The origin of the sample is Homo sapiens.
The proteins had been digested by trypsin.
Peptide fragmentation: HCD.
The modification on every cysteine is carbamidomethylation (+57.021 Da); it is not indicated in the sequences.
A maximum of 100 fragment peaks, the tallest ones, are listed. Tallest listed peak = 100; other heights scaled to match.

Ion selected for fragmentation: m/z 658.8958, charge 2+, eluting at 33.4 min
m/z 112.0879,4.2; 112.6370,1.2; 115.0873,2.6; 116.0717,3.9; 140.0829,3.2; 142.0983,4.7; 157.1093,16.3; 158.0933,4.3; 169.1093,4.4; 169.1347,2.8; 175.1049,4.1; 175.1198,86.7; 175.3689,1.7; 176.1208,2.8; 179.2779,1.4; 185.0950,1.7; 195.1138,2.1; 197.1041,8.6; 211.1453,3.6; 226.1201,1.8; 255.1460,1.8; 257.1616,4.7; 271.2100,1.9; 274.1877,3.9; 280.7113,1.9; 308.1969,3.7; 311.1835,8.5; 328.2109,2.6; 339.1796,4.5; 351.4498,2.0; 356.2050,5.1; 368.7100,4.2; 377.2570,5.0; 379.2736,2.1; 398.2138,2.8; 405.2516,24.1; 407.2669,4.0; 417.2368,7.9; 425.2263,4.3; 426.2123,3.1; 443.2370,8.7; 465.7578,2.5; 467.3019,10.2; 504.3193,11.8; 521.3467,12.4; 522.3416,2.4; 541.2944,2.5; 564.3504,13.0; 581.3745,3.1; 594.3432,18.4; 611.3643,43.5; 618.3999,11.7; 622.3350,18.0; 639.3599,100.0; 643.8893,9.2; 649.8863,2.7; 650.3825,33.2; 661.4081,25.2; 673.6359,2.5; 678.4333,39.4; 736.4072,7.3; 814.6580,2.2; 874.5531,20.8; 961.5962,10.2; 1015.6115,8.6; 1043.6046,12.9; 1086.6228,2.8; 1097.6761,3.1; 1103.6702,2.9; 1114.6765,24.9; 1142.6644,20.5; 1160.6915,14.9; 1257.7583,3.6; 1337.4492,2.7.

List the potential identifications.
RGAASPVPPPLVR (prob. 0.99)

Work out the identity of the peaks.
639.3599	b7
175.1198	y1
611.3643	a7
678.4333	y6
650.3825	parent-17(2+)
661.4081	y6-17
1114.6765	a12
405.2516	PPPL internal
874.5531	y8
1142.6644	b12
622.3350	b7-17
157.1093	y1-18
1160.6915	y12
564.3504	y5-17
1043.6046	b11
504.3193	PPPLV internal
467.3019	y4-17
961.5962	y9
443.2370	b5
197.1041	b2-17
1015.6115	a11
417.2368	b9(2+)
736.4072	b8
356.2050	b4
257.1616	y2-17
339.1796	b4-17
158.0933	y1-17
425.2263	b5-18
112.0879	imm. R-17
368.7100	b8(2+)
407.2669	PPLV internal
274.1877	y2
308.1969	PPL internal
211.1453	PL internal
426.2123	b5-17
581.3745	y5
1103.6702	y11
176.1208	y1 13C
1086.6228	y11-17
649.8863	parent-18(2+)
328.2109	a4
465.7578	b10(2+)
195.1138	PP internal

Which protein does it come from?
Dual specificity phosphatase 28 (DUSP28, Q4G0W2), residues 9 to 21.

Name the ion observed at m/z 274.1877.
At m/z 274.1877 the ion is y2, which denotes the last 2 residues (VR), charge 1+.